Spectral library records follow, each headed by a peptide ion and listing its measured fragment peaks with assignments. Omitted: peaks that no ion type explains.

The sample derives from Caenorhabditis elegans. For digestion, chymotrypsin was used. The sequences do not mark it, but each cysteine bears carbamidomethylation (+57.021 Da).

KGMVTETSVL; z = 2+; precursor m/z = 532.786
  834.401[4068] [b8+]
  816.391[6130] [b8-H2O+]
  747.369[1205] [b7+]
  729.359[1804] [b7-H2O+]
  646.323[1624] [b6+]
  517.281[1092] [b5+]
  499.271[1100] [b5-H2O+]
  416.233[1845] [b4+]
  231.171[1288] [y2+]
  132.102[10000] [y1+]
  102.055[1512] [immonium E]
Est. probability: 0.99

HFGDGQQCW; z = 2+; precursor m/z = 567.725
  930.352[1919] [b8+]
  913.327[952] [b8-NH3+]
  902.359[1149] [a8+]
  770.322[6208] [b7+]
  742.328[1678] [a7+]
  642.264[10000] [b6+]
  624.254[2152] [b6-H2O+]
  614.269[1664] [a6+]
  514.205[4228] [b5+]
  496.195[1553] [b5-H2O+]
  457.184[5056] [b4+]
  365.128[5496] [y2+]
  347.118[3326] [y2-H2O+]
  324.146[1113] [b3-H2O+]
  312.631[1485] [b6-H2O++]
  285.135[7584] [b2+]
  257.140[3806] [a2+]
  205.097[6264] [y1+]
  159.092[4744] [immonium W]
  133.043[5056] [immonium C(cam)]
  110.071[2780] [immonium H]
Est. probability: 0.99

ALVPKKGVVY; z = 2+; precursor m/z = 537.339
  889.550[1027] [y8+]
  790.483[9414] [y7+]
  693.433[632] [y6+]
  609.409[7617] [internal-PKKGVV]
  565.334[1328] [y5+]
  510.340[2812] [internal-PKKGV]
  445.280[715] [y8++]
  413.288[673] [internal-KKGV]
  384.261[967] [internal-KGVV]
  354.250[699] [internal-PKK]
  284.197[601] [b3+]
  281.150[563] [y2+]
  226.155[1376] [internal-PK]
  185.129[10000] [b2+]
  182.081[1426] [y1+]
  157.134[6084] [a2+]
  136.076[1552] [immonium Y]
Est. probability: 0.99

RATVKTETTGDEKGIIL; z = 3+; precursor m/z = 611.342
  1587.837[2318] [b15+]
  1569.829[1254] [b15-H2O+]
  1559.841[4912] [a15+]
  1474.751[10000] [b14+]
  1456.741[5171] [b14-H2O+]
  1417.729[2102] [b13+]
  1289.636[2452] [b12+]
  1271.629[1041] [b12-H2O+]
  1160.593[4866] [b11+]
  887.492[1177] [b8+]
  869.483[1487] [b8-H2O+]
  786.444[3967] [b7+]
  657.404[994] [b6+]
  556.357[5156] [b5+]
  428.262[4329] [b4+]
  400.266[2030] [a4+]
  320.201[1054] [b6-H2O++]
  245.186[2725] [y2+]
  231.097[1216] [internal-TE]
  203.103[1479] [internal-TT]
Est. probability: 0.99